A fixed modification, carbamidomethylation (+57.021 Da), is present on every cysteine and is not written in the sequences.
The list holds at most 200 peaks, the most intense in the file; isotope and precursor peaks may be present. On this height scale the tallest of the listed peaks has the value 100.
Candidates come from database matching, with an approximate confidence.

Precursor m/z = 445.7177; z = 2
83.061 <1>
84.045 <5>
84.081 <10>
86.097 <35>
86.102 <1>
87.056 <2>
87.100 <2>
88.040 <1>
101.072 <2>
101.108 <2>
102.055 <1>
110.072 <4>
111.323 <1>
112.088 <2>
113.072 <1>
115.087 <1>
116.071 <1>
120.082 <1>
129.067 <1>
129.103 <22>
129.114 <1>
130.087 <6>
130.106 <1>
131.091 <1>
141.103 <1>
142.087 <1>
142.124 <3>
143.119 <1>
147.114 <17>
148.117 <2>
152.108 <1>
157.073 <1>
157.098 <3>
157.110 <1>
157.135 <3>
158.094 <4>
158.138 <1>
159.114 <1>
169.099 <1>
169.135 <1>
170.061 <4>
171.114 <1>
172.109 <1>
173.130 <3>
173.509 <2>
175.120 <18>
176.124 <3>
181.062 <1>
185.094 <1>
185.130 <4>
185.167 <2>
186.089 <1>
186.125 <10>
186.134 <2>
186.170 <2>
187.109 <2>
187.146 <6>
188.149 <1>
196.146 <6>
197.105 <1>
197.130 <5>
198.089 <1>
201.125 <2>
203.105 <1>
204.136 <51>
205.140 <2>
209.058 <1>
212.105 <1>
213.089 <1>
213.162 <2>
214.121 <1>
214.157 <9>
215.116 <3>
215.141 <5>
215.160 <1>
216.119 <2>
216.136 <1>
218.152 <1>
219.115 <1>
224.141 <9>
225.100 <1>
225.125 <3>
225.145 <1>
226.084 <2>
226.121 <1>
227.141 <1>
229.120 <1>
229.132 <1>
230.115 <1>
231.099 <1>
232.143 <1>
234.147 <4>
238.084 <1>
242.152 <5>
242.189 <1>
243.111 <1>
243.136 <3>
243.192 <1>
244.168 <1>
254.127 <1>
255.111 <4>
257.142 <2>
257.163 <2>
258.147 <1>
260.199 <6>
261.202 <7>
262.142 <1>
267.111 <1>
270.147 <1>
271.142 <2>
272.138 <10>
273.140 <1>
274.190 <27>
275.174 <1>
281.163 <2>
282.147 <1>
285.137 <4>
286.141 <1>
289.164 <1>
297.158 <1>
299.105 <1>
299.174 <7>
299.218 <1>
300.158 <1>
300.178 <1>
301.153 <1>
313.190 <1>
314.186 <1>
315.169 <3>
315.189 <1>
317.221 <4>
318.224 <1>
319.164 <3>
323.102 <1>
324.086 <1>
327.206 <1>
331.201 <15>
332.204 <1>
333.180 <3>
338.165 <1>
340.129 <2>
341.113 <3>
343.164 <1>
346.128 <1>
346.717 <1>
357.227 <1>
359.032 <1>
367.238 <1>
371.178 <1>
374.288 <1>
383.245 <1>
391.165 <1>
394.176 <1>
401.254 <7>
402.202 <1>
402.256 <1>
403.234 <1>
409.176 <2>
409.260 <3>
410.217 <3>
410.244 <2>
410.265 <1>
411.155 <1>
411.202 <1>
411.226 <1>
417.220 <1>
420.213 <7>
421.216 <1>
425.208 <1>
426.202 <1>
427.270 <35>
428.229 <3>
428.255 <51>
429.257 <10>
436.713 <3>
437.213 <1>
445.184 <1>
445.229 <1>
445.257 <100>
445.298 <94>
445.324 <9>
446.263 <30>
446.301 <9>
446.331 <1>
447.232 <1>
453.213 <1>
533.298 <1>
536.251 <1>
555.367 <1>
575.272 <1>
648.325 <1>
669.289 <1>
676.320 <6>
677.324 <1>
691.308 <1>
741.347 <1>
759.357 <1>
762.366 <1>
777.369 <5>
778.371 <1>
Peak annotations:
* 147.114 = y1
* 204.136 = y2
* 319.164 = y3
* 420.213 = y4
* 533.298 = y5
* 648.325 = y6
* 762.366 = y7
* 243.111 = b2
* 129.103 = y1-H2O
* 130.087 = y1-NH3
* 186.125 = y2-H2O
* 187.109 = y2-NH3
* 301.153 = y3-H2O
* 402.202 = y4-H2O
* 225.100 = b2-H2O
* 226.084 = b2-NH3
* 340.129 = b3-H2O
* 341.113 = b3-NH3
* 453.213 = b4-H2O
* 669.289 = b6-H2O
* 101.072 = a1
* 215.116 = a2
* 436.713 = parent-H2O++
* 343.164 = int NDI
* 84.045 = immonium Q-NH3
* 84.081 = immonium K-NH3
* 86.097 = immonium L/I
* 87.056 = immonium N
* 88.040 = immonium D
* 101.108 = immonium K
* 87.100 = immonium L/I M+1
* 130.106 = y1-H2O M+1
* 131.091 = y1-NH3 M+1
* 148.117 = y1 M+1
* 205.140 = y2 M+1
* 421.216 = y4 M+1
* 437.213 = parent-H2O++ M+1
Best candidate: QNDITDGK
Confidence in the match: very high
Also possible: none close
Modifications: none; Formula: C35H59N11O16; Monoisotopic mass: 889.4141 Da; Precursor error: +7.5 ppm; Intensity explained: 24%; Protein's organism: Saccharomyces cerevisiae; Precursor neutral mass: 889.421 Da; Order not fixed by the main ion series: none

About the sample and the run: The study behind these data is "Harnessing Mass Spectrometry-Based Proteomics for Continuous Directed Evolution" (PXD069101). Sampled organism(s): Saccharomyces cerevisiae. Sample conditions: method: nano C18 LC, Orbitrap Fusion DDA, label-free. Proteolytic enzyme: trypsin. Which fragmentation method? HCD.